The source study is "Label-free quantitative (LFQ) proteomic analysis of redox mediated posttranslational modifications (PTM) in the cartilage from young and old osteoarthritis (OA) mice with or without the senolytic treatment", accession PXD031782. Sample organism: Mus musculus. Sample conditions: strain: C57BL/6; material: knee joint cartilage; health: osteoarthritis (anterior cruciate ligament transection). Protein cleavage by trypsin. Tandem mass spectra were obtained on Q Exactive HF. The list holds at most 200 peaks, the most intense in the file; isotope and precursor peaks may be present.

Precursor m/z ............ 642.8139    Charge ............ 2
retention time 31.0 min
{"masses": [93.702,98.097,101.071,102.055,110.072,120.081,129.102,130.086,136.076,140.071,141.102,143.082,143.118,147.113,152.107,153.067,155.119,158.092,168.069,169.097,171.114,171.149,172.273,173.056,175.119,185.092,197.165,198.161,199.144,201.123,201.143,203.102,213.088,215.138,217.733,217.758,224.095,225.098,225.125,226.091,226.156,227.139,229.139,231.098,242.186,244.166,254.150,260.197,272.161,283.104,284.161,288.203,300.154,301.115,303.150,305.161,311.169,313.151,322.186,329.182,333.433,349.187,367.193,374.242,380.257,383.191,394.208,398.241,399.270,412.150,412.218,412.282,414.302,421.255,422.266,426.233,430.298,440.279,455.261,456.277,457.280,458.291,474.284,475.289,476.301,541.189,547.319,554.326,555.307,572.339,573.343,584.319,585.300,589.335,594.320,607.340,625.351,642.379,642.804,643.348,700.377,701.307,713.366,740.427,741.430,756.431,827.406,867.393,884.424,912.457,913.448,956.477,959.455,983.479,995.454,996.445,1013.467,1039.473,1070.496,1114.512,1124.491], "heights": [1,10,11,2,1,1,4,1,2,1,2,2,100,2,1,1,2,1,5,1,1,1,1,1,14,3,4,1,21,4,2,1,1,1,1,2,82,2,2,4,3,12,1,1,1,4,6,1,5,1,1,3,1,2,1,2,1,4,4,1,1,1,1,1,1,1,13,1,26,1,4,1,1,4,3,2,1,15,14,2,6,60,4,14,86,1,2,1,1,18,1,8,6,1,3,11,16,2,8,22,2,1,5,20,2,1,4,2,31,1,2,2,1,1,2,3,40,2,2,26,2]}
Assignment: (+57.02)-LTEGNEYVFR - strong
Formula: C57H85N15O19 | Mass error: -1.1 ppm | Matched intensity: 31% | Bond coverage: 9 of 9 | Taxon: Mus musculus | Residues whose order the peaks leave open: none
Peak assignments: 175.119 y1 | 322.186 y2 | 421.255 y3 | 584.319 y4 | 713.366 y5 | 827.406 y6 | 884.424 y7 | 1013.467 y8 | 1114.512 y9 | 171.114 b1 | 272.161 b2 | 701.307 b6 | 158.092 y1-NH3 | 305.161 y2-NH3 | 867.393 y7-NH3 | 995.454 y8-H2O | 996.445 y8-NH3 | 254.150 b2-H2O | 383.191 b3-H2O | 143.118 a1 | 244.166 a2 | 283.104 int(EGN-H2O) | 301.115 int(EGN) | 102.055 immonium E | 120.081 immonium F | 136.076 immonium Y